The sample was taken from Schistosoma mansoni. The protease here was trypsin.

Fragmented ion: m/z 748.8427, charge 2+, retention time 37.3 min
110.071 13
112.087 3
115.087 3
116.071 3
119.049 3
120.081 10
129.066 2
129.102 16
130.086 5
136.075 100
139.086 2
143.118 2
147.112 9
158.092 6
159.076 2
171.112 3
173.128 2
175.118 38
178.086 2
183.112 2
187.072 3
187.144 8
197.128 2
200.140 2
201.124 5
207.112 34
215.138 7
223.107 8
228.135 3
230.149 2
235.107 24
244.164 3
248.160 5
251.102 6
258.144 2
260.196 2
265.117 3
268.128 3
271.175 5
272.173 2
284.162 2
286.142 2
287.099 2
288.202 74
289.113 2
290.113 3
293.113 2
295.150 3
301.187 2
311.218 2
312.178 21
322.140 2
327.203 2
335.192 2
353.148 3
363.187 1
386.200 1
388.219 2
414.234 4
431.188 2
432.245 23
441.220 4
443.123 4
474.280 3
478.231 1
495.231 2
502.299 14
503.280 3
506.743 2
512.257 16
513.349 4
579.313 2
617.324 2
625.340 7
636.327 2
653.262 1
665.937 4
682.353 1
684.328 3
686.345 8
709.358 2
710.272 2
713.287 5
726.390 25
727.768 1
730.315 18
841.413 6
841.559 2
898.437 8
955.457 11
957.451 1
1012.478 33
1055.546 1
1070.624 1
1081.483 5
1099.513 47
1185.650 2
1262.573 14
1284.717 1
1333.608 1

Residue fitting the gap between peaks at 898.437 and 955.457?
Taking the difference yields 57.020, in agreement with glycine (G), residue mass 57.021.

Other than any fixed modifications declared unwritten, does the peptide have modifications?
The answer is no.

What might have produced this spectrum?
YAYSGGGDTIAEHR
Reliability: 0.99

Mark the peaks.
immonium H 110.07
immonium R-NH3 112.09
immonium Y 136.08
y(1)-NH3 158.09
y(1) 175.12
int(TI-CO) 187.14
int(TI-H2O) 197.13
a(2) 207.11
int(TI) 215.14
int(YS-CO) 223.11
b(2) 235.11
int(YS) 251.10
int(GGGD) 287.10
y(2)-NH3 295.15
y(2) 312.18
int(AYS) 322.14
y(3) 441.22
y(9) 2+ 478.23
y(4)-NH3 495.23
y(10) 2+ 506.74
y(4) 512.26
y(5) 625.34
y(6)-NH3 709.36
y(6) 726.39
y(7) 841.41
y(8) 898.44
y(9) 955.46
y(10) 1012.48
y(11) 1099.51
y(12) 1262.57
y(13) 1333.61

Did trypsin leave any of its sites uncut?
No missed cleavages.

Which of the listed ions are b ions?
b2.

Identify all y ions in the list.
y1, y2, y3, y4, y5, y6, y7, y8, y9, y10, y11, y12 and y13.